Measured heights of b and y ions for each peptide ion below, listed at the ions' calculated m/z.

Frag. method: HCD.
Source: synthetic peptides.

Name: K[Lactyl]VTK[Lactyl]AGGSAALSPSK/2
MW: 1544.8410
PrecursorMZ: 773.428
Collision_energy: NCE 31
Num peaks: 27
147.113 13 y1
234.145 11 y2
300.192 73 b2
331.198 85 y3
401.239 75 b3
418.230 40 y4
531.314 14 y5
564.817 4 b11++
573.312 7 y12++
601.356 15 b4
602.351 47 y6
608.333 18 b12++
623.836 5 y13++
672.393 12 b5
673.388 16 y7
760.420 10 y8
817.441 9 y9
873.468 3 b8
874.463 96 y10
944.505 1 b9
945.500 100 y11
1015.542 4 b10
1128.626 2 b11
1145.616 31 y12
1215.658 1 b12
1246.664 72 y13
1345.732 8 y14

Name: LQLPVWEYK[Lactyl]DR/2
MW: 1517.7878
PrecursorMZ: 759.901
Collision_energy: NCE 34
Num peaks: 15
175.119 15 y1
242.150 73 b2
290.146 1 y2
355.234 7 b3
484.727 1 y6++
490.262 3 y3
582.788 6 y8++
639.330 2 y9++
653.325 13 y4
782.368 12 y5
968.447 36 y6
1067.516 12 y7
1164.568 100 y8
1277.652 24 y9
1405.711 1 y10

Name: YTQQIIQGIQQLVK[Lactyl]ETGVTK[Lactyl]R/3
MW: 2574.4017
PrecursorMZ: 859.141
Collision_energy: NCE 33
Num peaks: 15
175.119 44 y1
375.235 12 y2
476.283 28 y3
521.235 22 b4
575.351 9 y4
632.373 48 y5
634.320 35 b5
733.420 55 y6
747.404 19 b6
862.463 72 y7
932.484 23 b8
1045.568 18 b9
1062.579 100 y8
1161.647 44 y9
1274.731 15 y10

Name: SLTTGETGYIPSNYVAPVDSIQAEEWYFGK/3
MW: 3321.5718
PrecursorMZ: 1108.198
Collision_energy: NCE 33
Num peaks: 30
147.113 26 y1
201.123 36 b2
204.134 69 y2
302.171 12 b3
351.203 100 y3
460.240 4 b5
514.266 76 y4
589.283 16 b6
690.330 13 b7
700.345 51 y5
747.352 16 b8
786.372 4 y13++
829.388 37 y6
834.899 17 y14++
870.417 11 y15++
910.415 48 b9
958.430 44 y7
1023.499 59 b10
1029.468 69 y8
1157.526 60 y9
1270.610 21 y10
1321.627 16 b13
1357.642 33 y11
1472.669 50 y12
1484.690 15 b14
1571.738 11 y13
1583.759 9 b15
1668.790 98 y14
1739.828 45 y15
1838.896 7 y16

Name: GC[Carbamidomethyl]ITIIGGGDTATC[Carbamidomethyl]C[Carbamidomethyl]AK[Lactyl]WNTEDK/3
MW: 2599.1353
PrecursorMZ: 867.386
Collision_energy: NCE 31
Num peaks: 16
147.113 65 y1
262.140 60 y2
331.143 15 b3
391.182 30 y3
432.191 2 b4
492.230 21 y4
606.273 68 y5
715.381 31 b7
772.402 2 b8
792.352 100 y6
829.424 14 b9
992.468 39 y7
1045.498 16 b11
1063.505 46 y8
1116.535 3 b12
1135.507 10 y20++